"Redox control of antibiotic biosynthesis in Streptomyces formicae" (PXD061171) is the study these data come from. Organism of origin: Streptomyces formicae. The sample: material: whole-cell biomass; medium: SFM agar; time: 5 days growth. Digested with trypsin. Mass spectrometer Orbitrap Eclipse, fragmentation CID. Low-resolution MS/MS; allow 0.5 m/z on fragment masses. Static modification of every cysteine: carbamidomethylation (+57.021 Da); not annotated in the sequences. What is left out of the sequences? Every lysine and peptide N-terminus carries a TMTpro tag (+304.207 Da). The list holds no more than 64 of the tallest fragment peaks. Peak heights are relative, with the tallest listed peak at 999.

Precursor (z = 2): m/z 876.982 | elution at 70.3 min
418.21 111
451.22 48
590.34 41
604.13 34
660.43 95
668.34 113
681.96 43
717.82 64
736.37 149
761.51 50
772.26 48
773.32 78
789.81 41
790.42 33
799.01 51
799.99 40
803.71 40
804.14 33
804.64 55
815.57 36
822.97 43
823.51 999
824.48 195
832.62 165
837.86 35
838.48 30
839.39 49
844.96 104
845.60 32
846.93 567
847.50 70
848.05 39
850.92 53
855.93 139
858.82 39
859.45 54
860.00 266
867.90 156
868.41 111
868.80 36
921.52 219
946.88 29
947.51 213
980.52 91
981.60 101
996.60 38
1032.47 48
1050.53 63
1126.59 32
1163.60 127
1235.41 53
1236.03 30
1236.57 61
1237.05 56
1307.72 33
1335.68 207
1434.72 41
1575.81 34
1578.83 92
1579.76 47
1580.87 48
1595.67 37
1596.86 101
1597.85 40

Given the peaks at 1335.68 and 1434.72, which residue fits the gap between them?
A residue mass of 99.07, that of valine (V), matches the observed gap of 99.04.

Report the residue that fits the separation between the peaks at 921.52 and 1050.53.
The residue mass of glutamate (E) is 129.04, which matches the gap of 129.01.

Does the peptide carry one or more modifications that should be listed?
No modifications to list.

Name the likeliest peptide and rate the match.
ERLEFLNEVSGR, almost certain, 99%

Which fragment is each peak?
y4 at 418.21, y8 at 921.52, y9 +E at 1050.53, y10 +L at 1163.60, y11(2+) +R at 660.43, b2 +ER at 590.34, b4 +LE at 832.62, b8 at 1335.68, b8(2+) at 668.34, b9 +V at 1434.72, b11 +SG at 1578.83, y9-H2O at 1032.47, b4-NH3 at 815.57, a8 at 1307.72, parent-H2O(2+) at 867.90, b11 M+1 at 1579.76

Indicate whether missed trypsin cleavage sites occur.
1, after R2.

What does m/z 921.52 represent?
m/z 921.52 is due to y8, that is, the last 8 residues (FLNEVSGR), charge 1+.

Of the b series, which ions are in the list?
b2, b4, b8, b9 and b11.